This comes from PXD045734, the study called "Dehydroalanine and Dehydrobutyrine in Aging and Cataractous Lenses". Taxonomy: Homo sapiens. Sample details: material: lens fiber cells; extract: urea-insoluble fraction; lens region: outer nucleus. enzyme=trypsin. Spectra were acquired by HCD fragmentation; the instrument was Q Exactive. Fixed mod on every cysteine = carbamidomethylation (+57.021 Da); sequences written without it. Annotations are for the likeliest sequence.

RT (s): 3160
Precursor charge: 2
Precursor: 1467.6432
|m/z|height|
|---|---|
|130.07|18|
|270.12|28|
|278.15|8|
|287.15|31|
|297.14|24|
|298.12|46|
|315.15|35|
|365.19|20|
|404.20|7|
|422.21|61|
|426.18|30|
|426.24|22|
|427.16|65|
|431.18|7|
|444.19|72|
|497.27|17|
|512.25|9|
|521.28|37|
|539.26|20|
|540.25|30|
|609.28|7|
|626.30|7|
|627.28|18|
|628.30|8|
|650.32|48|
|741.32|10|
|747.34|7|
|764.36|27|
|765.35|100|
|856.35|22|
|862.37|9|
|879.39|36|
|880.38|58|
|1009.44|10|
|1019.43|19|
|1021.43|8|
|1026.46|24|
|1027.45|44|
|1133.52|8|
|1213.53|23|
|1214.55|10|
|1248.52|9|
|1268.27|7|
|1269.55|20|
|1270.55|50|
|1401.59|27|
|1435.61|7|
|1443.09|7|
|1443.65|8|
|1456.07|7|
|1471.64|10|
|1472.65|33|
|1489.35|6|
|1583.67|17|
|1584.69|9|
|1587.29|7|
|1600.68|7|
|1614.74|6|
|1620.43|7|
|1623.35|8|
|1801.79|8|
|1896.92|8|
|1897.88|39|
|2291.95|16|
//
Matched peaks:
765.35	y(7)
444.19	b(3)
427.16	b(3)-NH3
422.21	y(4)
880.38	y(8)
1270.55	y(11)
650.32	y(6)
298.12	b(2)-NH3
1027.45	y(9)
521.28	y(5)
315.15	b(2)
287.15	a(2)
426.18	b(3)-H2O
540.25	b(4)-NH3
1401.59	y(12)
297.14	b(2)-H2O
1213.53	y(10)
426.24	PSLQ internal
856.35	b(7)-H2O
365.19	y(3)
539.26	b(4)-H2O
627.28	b(5)-NH3
497.27	PSLQA internal
1583.67	y(14)-NH3
1009.44	y(9)-H2O
741.32	b(6)-H2O
862.37	y(8)-H2O
278.15	y(2)
1600.68	y(14)
747.34	y(7)-H2O
431.18	ISDD internal
626.30	b(5)-H2O
404.20	y(4)-H2O
Shortlist: {"QWEISDDYPSLQAMGWFN[+0.9840]N[+0.9840]EVGSMK": "probable"}
Calculated monoisotopic mass: 2933.2524 Da
Error: +6.6 ppm
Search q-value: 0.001
Observed mass: 2933.272 Da
Stretches of unproven order: Q1-W2, I4-L11, Q12-A13, M24-K25